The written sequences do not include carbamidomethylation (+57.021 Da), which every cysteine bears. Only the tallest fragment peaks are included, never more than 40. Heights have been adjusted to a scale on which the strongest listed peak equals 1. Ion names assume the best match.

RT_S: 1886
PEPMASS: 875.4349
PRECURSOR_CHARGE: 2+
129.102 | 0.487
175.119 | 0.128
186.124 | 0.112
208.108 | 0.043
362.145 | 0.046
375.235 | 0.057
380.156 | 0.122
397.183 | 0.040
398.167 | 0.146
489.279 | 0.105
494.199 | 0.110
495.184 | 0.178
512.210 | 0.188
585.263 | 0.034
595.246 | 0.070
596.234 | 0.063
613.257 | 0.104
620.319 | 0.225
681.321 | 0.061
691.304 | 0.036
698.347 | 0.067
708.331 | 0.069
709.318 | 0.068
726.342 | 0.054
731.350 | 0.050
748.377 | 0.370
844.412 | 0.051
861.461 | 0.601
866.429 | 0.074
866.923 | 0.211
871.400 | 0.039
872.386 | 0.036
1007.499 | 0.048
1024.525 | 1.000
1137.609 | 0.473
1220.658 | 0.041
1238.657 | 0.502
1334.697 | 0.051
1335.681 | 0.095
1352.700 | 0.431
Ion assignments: y1+ +R at 175.119; y3+ +SL at 375.235; y4+ +N at 489.279; y5+ +M at 620.319; y6+ +Q at 748.377; y7+ +L at 861.461; y8+ +Y at 1024.525; y9+ +L at 1137.609; y10+ +T at 1238.657; y11+ +N at 1352.700; b4+ at 398.167; b5+ +N at 512.210; b6+ +T at 613.257; b7+ +L at 726.342; y6-NH3+ at 731.350; y8-NH3+ at 1007.499; y11-H2O+ at 1334.697; y11-NH3+ at 1335.681; b4-H2O+ at 380.156; b5-H2O+ at 494.199; b5-NH3+ at 495.184; b6-H2O+ at 595.246; b6-NH3+ at 596.234; b7-H2O+ at 708.331; b7-NH3+ at 709.318; b8-H2O+ at 871.400; b8-NH3+ at 872.386; a6+ at 585.263; a7+ at 698.347; precursor-H2O++ at 866.429; precursor-NH3++ at 866.923; int. GK at 186.124; int. N[-17.0265]GKN at 397.183
Top hit: DN[-17.0265]GKNTLYLQMNSLR (0.30) / another sequence or form (0.70)
Neutral mass: 1748.855 Da

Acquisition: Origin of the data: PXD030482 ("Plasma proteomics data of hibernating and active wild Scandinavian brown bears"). Sample organism: Ursus arctos arctos. Sample conditions: material: blood plasma (EDTA); extract: 50K MWCO filter permeate. Proteins were subjected to digestion with trypsin. Instrument and fragmentation method: Q Exactive HF, HCD.